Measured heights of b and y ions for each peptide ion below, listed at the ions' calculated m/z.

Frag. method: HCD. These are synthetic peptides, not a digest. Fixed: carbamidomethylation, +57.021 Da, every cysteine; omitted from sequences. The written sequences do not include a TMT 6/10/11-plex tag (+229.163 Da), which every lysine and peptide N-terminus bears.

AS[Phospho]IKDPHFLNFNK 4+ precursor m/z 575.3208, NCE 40
	301.207(6) "b1"
	376.276(31) "y1"
	429.900(12) "b7^3+"
	468.206(2) "b2"
	469.777(10) "b4^2+"
	478.923(3) "b8^3+"
	490.319(33) "y2"
	527.291(100) "b5^2+"
	554.632(1) "b10^3+"
	574.824(9) "y7^2+"
	623.351(9) "y8^2+"
	637.387(25) "y3"
	644.347(9) "b7^2+"
	751.430(31) "y4"
	864.514(18) "y5"
	1011.582(12) "y6"

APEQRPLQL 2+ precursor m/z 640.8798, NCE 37
	260.160(9) "y2"
	301.207(100) "b1"
	406.235(32) "b5^2+"
	470.297(14) "y4"
	527.303(45) "b3"
	575.333(18) "b8^2+"
	655.361(14) "b4"
	754.457(36) "y6"
	980.552(77) "y8"

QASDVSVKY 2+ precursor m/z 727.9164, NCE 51
	182.081(1) "y1"
	358.229(71) "b1"
	429.266(23) "b2"
	516.298(15) "b3"
	539.339(13) "y2"
	631.325(100) "b4"
	638.407(2) "y3"
	725.440(2) "y4"
	730.393(11) "b5"
	817.425(8) "b6"

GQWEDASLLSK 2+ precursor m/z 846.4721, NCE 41
	287.192(68) "b1"
	376.276(48) "y1"
	415.250(100) "b2"
	463.308(64) "y2"
	576.392(33) "y3"
	601.330(31) "b3"
	689.476(12) "y4"
	703.380(5) "y10^2+"
	730.372(29) "b4"
	776.508(13) "y5"
	845.399(97) "b5"
	847.545(16) "y6"
	916.436(28) "b6"
	962.572(7) "y7"
	1003.468(34) "b7"
	1091.615(4) "y8"
	1116.552(11) "b8"
	1229.636(5) "b9"
	1277.694(2) "y9"
	1316.668(1) "b10"

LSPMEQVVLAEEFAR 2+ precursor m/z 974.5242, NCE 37
	175.119(67) "y1"
	246.156(9) "y2"
	343.254(100) "b1"
	393.224(26) "y3"
	430.286(95) "b2"
	522.267(31) "y4"
	658.380(14) "b4"
	722.347(12) "y6"
	787.422(30) "b5"
	835.431(12) "y7"
	915.481(34) "b6"
	934.499(30) "y8"
	1014.549(28) "b7"
	1033.568(12) "y9"
	1113.618(16) "b8"
	1161.626(15) "y10"
	1518.762(24) "y13"
	1605.794(20) "y14"

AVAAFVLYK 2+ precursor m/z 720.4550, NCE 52
	301.207(100) "b1"
	376.276(19) "y1"
	400.276(64) "b2"
	471.313(76) "b3"
	539.339(12) "y2"
	542.350(61) "b4"
	652.423(4) "y3"
	689.418(19) "b5"
	751.492(1) "y4"
	788.487(2) "b6"

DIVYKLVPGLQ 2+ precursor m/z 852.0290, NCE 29
	147.076(5) "y1"
	260.160(4) "y2"
	317.182(1) "y3"
	345.197(8) "b1"
	414.235(51) "y4"
	458.281(5) "b2"
	513.303(3) "y5"
	539.339(10) "b5^2+"
	557.350(5) "b3"
	595.881(37) "b6^2+"
	645.415(100) "b7^2+"
	693.942(1) "b8^2+"
	720.413(2) "b4"
	722.452(10) "b9^2+"
	778.994(14) "b10^2+"
	1077.671(3) "b5"
	1146.708(1) "y8"
	1190.755(6) "b6"
	1289.823(13) "b7"

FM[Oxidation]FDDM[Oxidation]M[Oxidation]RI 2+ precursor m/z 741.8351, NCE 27
	377.239(36) "b1"
	524.274(18) "b2"
	582.274(91) "y4"
	676.288(36) "b8^2+"
	697.301(91) "y5"
	786.369(100) "b4"
	901.396(100) "b5"
	1048.432(9) "b6"

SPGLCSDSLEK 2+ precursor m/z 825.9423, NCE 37
	317.202(100) "b1"
	376.276(72) "y1"
	471.276(17) "b3"
	505.318(34) "y2"
	584.361(22) "b4"
	618.402(18) "y3"
	667.845(25) "y10^2+"
	705.434(73) "y4"
	744.391(8) "b5"
	820.461(18) "y5"
	907.493(32) "y6"
	946.450(41) "b7"
	1033.482(15) "b8"
	1067.524(30) "y7"
	1146.566(8) "b9"
	1180.608(11) "y8"
	1237.630(15) "y9"
	1275.609(13) "b10"
	1334.682(65) "y10"

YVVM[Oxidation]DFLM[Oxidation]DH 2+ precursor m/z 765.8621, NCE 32
	156.077(100) "y1"
	271.104(59) "y2"
	393.234(19) "b1"
	418.139(30) "y3"
	492.302(23) "b2"
	531.223(10) "y4"
	591.370(25) "b3"
	678.292(17) "y5"
	738.406(7) "b4"
	793.319(2) "y6"
	853.433(32) "b5"
	940.354(1) "y7"
	1000.501(21) "b6"
	1113.585(17) "b7"
	1138.491(1) "y9"
	1260.621(5) "b8"
	1375.648(7) "b9"

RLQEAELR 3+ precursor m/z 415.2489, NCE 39
	175.119(100) "y1"
	193.639(18) "b1^2+"
	244.645(2) "y4^2+"
	250.181(3) "b2^2+"
	288.203(59) "y2"
	314.211(8) "b3^2+"
	378.732(32) "b4^2+"
	386.271(3) "b1"
	414.250(39) "b5^2+"
	417.246(33) "y3"
	478.772(92) "b6^2+"
	488.283(58) "y4"
	499.355(24) "b2"
	535.314(12) "b7^2+"
	617.325(26) "y5"
	745.384(5) "y6"
	756.457(3) "b4"
	827.494(2) "b5"
	858.468(7) "y7"
	956.536(6) "b6"

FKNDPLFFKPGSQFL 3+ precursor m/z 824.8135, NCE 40
	132.102(1) "y1"
	279.170(3) "y2"
	367.752(2) "b2^2+"
	377.239(4) "b1"
	424.773(5) "b3^2+"
	482.287(100) "b4^2+"
	530.813(5) "b5^2+"
	587.355(8) "b6^2+"
	648.335(6) "y6"
	660.889(3) "b7^2+"
	734.424(3) "b8^2+"
	848.539(2) "b3"
	913.053(1) "b9^2+"
	963.566(9) "b4"
	1005.593(2) "y7"
	1152.661(1) "y8"
	1173.703(1) "b6"
	1299.730(1) "y9"
	1320.772(1) "b7"
	1509.867(1) "y11"

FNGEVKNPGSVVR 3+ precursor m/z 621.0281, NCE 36
	175.119(100) "y1"
	274.187(7) "y2"
	373.256(1) "y3"
	377.239(21) "b1"
	460.288(4) "y4"
	491.282(12) "b2"
	517.309(4) "y5"
	543.335(10) "y8^2+"
	548.303(8) "b3"
	567.340(32) "b6^2+"
	592.869(30) "y9^2+"
	614.362(42) "y6"
	624.361(77) "b7^2+"
	657.391(3) "y10^2+"
	672.887(3) "b8^2+"
	677.346(33) "b4"
	685.901(16) "y11^2+"
	701.398(18) "b9^2+"
	728.405(19) "y7"
	742.923(29) "y12^2+"
	744.914(64) "b10^2+"
	776.414(12) "b5"
	794.448(47) "b11^2+"
	843.983(63) "b12^2+"
	1085.663(8) "y8"
	1184.731(3) "y9"
	1247.715(3) "b7"